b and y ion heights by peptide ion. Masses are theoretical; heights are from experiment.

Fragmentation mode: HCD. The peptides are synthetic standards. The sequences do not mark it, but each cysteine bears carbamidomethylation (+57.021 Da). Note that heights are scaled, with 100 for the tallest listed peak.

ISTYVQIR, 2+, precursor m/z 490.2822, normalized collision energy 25
779.441 = 100 <y6>, 866.473 = 83 <y7>, 515.330 = 60 <y4>, 678.393 = 56 <y5>, 201.123 = 32 <b2>, 416.262 = 21 <y3>, 339.700 = 9 <y5++>, 390.224 = 9 <y6++>, 175.119 = 6 <y1>, 288.203 = 5 <y2>
302.171 = 2 <b3>, 433.740 = 2 <y7++>

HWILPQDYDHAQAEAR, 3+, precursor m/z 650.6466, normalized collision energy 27
700.813 = 100 <y12++>, 324.146 = 46 <b2>, 813.897 = 35 <y14++>, 757.355 = 34 <y13++>, 645.331 = 23 <y6>, 246.156 = 19 <y2>, 906.937 = 19 <y15++>, 550.314 = 17 <b4>, 437.230 = 13 <b3>, 391.699 = 11 <y7++>
530.744 = 10 <y9++>, 574.294 = 8 <y5>, 782.390 = 8 <y7>, 852.892 = 7 <b14++>, 653.304 = 6 <b10++>, 1400.619 = 6 <y12>, 897.417 = 5 <y8>, 446.236 = 4 <y4>, 688.823 = 4 <b11++>, 890.452 = 4 <b7>
1168.542 = 4 <b9>, 175.119 = 3 <y1>, 449.212 = 3 <y8++>, 1060.481 = 3 <y9>, 1175.508 = 3 <y10>, 588.257 = 2 <y10++>, 652.287 = 2 <y11++>, 752.852 = 2 <b12++>, 375.199 = 1 <y3>, 788.371 = 1 <b13++>

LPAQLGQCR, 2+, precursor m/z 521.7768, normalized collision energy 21
465.235 = 100 <y8++>, 520.230 = 28 <y4>, 832.409 = 22 <y7>, 633.314 = 16 <y5>, 523.324 = 13 <b5>, 211.144 = 11 <b2>, 410.240 = 11 <b4>, 761.372 = 11 <y6>, 416.708 = 10 <y7++>, 282.181 = 6 <b3>
929.462 = 6 <y8>, 335.150 = 2 <y2>, 381.190 = 2 <y6++>, 463.208 = 2 <y3>, 580.345 = 2 <b6>, 175.119 = 1 <y1>, 708.404 = 1 <b7>

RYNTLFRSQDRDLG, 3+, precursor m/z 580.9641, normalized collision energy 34
575.278 = 100 <y5>, 641.320 = 33 <b10++>, 535.262 = 28 <b4>, 460.251 = 22 <y4>, 790.369 = 22 <y7>, 792.892 = 22 <y13++>, 648.346 = 17 <b5>, 711.360 = 17 <y12++>, 434.215 = 6 <b3>, 476.262 = 6 <b7++>
703.337 = 6 <y6>